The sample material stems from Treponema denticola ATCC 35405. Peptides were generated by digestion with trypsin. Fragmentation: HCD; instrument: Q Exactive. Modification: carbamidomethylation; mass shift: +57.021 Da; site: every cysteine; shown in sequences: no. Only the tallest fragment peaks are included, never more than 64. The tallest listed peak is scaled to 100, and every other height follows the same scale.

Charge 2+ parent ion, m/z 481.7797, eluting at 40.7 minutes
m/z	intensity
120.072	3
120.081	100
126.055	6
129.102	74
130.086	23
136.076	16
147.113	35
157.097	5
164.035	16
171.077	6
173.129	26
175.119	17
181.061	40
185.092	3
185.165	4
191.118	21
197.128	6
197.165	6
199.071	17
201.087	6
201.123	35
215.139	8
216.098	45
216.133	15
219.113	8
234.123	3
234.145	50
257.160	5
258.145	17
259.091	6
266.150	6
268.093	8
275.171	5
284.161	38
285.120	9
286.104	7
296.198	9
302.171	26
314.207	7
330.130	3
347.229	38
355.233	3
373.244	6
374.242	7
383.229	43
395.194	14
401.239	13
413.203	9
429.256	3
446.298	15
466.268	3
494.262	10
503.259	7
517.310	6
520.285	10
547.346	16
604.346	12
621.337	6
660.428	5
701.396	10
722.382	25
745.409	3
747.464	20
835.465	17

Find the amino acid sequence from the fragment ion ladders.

Precursor m/z 481.7797 at 2+ works out to 961.545 Da neutral mass.

y ladder as read from the C-terminus, with water plus a proton (19.018) as the base:
y1 147.113: +128.095 = K
y2 234.145: +87.032 = S
y3 347.229: +113.084 = L/I
y4 446.298: +99.069 = V
y5 547.346: +101.048 = T
y6 660.428: +113.082 = L/I
y7 747.464: +87.036 = S
How far from the last y ion to MH+? 215.09 = a gap that fits N + T, or Q + S (order open)

Putting the steps together: [gap 215.09]SLTVLSK. This is not a full sequence. Any L could be I.

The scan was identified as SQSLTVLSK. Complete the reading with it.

The gap of 215.09 is SQ, calculated 215.091.
Total: 961.544 Da calculated, 961.545 Da from the precursor.

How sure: confident
Interpreted peaks: y1 147.113, y2 234.145, y3 347.229, y4 446.298, y5 547.346, y6 660.428, y7 747.464, b2 216.098, y1-H2O 129.102, y1-NH3 130.086, y2-H2O 216.133, y4-NH3 2+ 215.139, y8-H2O 2+ 429.256, b2-NH3 199.071, b3-H2O 285.120, b3-NH3 286.104, internal SLT-H2O 284.161, internal LTV-H2O 296.198, internal SLT 302.171, internal LTV 314.207, internal SLTV 401.239